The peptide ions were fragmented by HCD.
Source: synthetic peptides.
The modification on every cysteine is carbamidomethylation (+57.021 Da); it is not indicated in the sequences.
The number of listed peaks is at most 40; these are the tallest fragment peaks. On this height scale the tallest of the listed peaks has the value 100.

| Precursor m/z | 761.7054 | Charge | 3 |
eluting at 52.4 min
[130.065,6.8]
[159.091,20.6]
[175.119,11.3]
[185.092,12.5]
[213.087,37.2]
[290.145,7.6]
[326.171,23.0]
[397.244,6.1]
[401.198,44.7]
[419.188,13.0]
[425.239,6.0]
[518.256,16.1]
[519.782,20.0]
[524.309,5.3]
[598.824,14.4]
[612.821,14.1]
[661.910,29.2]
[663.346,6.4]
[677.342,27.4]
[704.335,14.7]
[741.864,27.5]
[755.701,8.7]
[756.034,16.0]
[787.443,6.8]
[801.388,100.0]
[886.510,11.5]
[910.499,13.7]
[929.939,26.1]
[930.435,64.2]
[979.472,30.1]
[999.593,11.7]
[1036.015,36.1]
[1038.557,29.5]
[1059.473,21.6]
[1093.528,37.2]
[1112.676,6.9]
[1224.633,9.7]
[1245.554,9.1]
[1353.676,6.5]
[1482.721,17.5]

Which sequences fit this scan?
PDLVSRLEQWEEPWVEDR (prob. 99%)

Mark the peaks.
{"175.119": "y1", "290.145": "y2", "419.188": "y3", "518.256": "y4", "704.335": "y5", "801.388": "y6", "401.198": "y6^2", "930.435": "y7", "1059.473": "y8", "1245.554": "y9", "929.939": "y14^2", "979.472": "y15^2", "1036.015": "y16^2", "1093.528": "y17^2", "213.087": "b2", "326.171": "b3", "425.239": "b4", "910.499": "b8", "1038.557": "b9", "519.782": "b9^2", "1224.633": "b10", "612.821": "b10^2", "1353.676": "b11", "677.342": "b11^2", "1482.721": "b12", "741.864": "b12^2", "185.092": "a2", "397.244": "a4", "755.701": "prec-H2O^3", "756.034": "prec-NH3^3", "159.091": "immonium W"}

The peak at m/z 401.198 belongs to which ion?
m/z 401.198 is due to y6^2, that is, the last 6 residues (PWVEDR), charge 2+.

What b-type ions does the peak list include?
b2, b3, b4, b8, b9, b10, b11 and b12.

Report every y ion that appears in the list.
y1, y2, y3, y4, y5, y6, y7, y8, y9, y14, y15, y16 and y17.

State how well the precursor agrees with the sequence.
Against the calculated m/z of 761.7062, the error is -1.0 ppm.